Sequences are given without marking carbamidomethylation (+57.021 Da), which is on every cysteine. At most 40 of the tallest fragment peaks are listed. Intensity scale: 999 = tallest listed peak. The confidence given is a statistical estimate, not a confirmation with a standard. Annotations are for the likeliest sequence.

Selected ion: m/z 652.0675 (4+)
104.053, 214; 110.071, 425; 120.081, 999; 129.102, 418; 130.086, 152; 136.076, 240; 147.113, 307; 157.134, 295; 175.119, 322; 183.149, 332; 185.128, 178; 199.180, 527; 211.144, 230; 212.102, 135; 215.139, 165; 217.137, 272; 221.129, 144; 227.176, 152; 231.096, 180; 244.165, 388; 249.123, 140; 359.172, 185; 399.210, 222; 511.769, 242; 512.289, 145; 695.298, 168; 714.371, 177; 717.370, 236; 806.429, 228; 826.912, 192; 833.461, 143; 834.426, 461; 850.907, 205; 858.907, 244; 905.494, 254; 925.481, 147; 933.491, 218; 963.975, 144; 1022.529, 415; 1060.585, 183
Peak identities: {"175.119": "y1", "399.210": "y3", "512.289": "y4", "714.371": "y6", "850.907": "y15²⁺", "695.298": "b6", "104.053": "imm(M)", "110.071": "imm(H)", "120.081": "imm(F)"}
First choice: M(ox)GFTELPLTGSTFHDQIAMLSHR (moderate, 75%); or MGFTELPLTGSTFHDQIAM(ox)LSHR (very low, 15%)
These differ only in where the modification sits.
Neutral mass: 2604.241 Da

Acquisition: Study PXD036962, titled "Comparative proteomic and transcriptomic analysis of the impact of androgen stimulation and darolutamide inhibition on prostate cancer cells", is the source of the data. Taxon: Homo sapiens. The sample: strain: VCaP; material: prostate cancer cell line. Enzymatic digestion was performed using trypsin. How were the spectra acquired? On Q Exactive Plus, using HCD.